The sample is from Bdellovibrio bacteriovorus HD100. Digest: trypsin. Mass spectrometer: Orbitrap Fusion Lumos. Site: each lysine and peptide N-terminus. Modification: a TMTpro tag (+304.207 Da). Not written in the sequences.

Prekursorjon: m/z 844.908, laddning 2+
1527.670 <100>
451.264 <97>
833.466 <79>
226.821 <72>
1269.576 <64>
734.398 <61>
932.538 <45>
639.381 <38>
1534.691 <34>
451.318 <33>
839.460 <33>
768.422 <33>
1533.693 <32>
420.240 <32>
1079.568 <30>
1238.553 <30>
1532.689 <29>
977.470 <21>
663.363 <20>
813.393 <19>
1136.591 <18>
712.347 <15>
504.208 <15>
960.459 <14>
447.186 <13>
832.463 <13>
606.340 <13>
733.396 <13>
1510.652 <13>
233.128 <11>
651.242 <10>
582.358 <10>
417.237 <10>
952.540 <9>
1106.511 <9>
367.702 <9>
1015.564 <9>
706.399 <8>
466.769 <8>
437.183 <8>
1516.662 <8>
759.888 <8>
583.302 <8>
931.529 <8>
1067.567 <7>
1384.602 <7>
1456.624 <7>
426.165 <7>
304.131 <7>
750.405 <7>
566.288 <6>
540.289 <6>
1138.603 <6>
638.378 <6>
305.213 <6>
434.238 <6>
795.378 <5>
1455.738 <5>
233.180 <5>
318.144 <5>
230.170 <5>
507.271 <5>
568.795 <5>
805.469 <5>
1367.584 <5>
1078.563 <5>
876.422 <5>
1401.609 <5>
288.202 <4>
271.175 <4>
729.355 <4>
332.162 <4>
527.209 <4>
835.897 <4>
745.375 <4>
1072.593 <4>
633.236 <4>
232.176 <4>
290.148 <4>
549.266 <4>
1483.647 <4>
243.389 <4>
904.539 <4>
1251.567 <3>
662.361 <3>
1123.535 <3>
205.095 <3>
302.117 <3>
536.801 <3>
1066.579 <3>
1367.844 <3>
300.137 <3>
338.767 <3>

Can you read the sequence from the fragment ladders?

The precursor has m/z 844.908 and charge 2+, which gives a neutral mass of 1687.801 Da.

y series, C-terminal residue first, counted from water plus a proton (19.018):
y2 288.202: +269.184 = a gap, perhaps L/I + R
y3 451.264: +163.062 = Y
y4 566.288: +115.024 = D
y5 729.355: +163.067 = Y
y6 876.422: +147.067 = F
y7 977.470: +101.048 = T
y8 1106.511: +129.041 = E
y9 1269.576: +163.065 = Y
Last y -> MH+ (whole peptide): 419.23 = D with the terminal +304.21

The b ladder begins at 1.007 (a proton) and is read from the N-terminus:
b1 420.240: +419.233 = D with the terminal +304.21
b2 583.302: +163.062 = Y
b3 712.347: +129.045 = E
b4 813.393: +101.046 = T
b5 960.459: +147.066 = F
b7 1238.553: +278.094 = a gap, perhaps D + Y, or F + M, or M + M(+15.99)
b8 1401.609: +163.056 = Y
Delta (MH+ - H2O - last b): 269.19 = a gap, perhaps L/I + R

That gives DYETFYDY[269.184]; these steps do not settle the rest.

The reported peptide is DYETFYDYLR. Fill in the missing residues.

- LR: calculated 269.185, observed 269.184
Its calculated mass is 1687.805 Da, and the precursor gives 1687.801.

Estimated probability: 0.99
Peak identities:
mz,ion
271.175,y2-NH3
288.202,y2
305.213,tag ion
420.240,b1
426.165,internal FYD
434.238,y3-NH3
451.264,y3
527.209,internal TFYD
549.266,y4-NH3
566.288,y4
583.302,b2
712.347,b3
729.355,y5
795.378,b4-H2O
813.393,b4
835.897,p-H2O++
876.422,y6
960.459,b5
977.470,y7
1106.511,y8
1238.553,b7
1251.567,y9-H2O
1269.576,y9
1401.609,b8
Apparently also in the isolation window: DSVGAVVM[Oxidation]GPYADLAEGMK (3+, m/z 845.44): y1 451.318, b2 507.271, y2 582.358, b3 606.340, y3 639.381, b4 663.363, b5 734.398, y4 768.422, b6 833.466, y5 839.460, b7 932.538, y6 952.540, y7 1067.567, b8 1079.568, b9 1136.591, y8 1138.603, y11 1455.738